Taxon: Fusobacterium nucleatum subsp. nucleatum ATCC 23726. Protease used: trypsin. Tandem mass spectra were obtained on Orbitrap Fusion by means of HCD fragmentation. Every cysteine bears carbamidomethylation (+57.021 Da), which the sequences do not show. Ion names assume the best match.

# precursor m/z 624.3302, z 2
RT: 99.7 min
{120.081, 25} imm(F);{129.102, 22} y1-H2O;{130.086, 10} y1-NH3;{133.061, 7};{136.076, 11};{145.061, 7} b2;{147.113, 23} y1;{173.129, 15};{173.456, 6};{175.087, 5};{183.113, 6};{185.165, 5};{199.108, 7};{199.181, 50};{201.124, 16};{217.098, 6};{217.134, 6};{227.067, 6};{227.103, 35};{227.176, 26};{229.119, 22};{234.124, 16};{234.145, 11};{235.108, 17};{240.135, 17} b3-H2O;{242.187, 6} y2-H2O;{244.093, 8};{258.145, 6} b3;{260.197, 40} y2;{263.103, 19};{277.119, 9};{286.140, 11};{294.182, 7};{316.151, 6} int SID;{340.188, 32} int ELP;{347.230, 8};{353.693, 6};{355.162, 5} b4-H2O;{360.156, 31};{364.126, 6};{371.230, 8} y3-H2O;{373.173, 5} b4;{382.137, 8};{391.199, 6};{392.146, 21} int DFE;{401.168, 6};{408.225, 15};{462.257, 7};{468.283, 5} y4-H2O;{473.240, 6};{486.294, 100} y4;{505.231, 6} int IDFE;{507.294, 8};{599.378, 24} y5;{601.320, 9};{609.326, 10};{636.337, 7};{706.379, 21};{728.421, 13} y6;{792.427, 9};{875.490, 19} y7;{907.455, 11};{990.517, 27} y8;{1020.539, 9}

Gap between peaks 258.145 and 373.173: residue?
That is a gap of 115.028, so it matches aspartate (D) (residue mass 115.027).

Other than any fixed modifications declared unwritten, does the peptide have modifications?
No modification to report.

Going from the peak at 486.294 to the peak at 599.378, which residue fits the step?
The spacing comes out at 113.084. That corresponds to leucine or isoleucine (L/I), residue mass 113.084.

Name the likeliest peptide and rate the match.
GSIDFELPELK
Confidence: secure
Further peaks fit a co-eluting peptide: NFEDHYIDMPFDLSK [z=3] - y2 234.15, y3 347.23, y4 462.26, y5 609.33, y6 706.38